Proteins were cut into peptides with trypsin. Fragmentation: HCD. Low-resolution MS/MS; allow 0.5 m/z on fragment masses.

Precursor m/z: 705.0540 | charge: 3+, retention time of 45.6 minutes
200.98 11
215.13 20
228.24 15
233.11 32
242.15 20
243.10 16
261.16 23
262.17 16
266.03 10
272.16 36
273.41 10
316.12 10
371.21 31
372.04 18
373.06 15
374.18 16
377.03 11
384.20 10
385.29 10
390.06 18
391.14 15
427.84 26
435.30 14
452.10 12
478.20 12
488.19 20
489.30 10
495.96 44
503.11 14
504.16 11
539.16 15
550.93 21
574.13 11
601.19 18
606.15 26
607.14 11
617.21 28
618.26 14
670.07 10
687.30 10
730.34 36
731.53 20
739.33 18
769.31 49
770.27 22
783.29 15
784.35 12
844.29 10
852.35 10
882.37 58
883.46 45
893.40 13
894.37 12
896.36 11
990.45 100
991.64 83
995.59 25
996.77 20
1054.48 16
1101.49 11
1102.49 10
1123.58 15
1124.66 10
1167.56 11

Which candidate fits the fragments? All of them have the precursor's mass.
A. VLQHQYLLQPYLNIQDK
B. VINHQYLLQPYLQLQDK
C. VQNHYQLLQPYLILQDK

A (VLQHQYLLQPYLNIQDK). Looking at matched b and y ions, we get 15 for A, 7 for B and 9 for C.

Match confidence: very strong, 99%
Assigned peaks: [(385.29, "b6^2"), (390.06, "y3"), (478.20, "b4"), (495.96, "y8^2"), (503.11, "y4"), (617.21, "y5"), (618.26, "y5 iso1"), (730.34, "y6"), (731.53, "y6 iso1"), (769.31, "b6"), (770.27, "b6 iso1"), (882.37, "b7"), (893.40, "y7"), (990.45, "y8"), (995.59, "b8"), (1101.49, "y9-17"), (1123.58, "b9"), (1124.66, "b9 iso1")]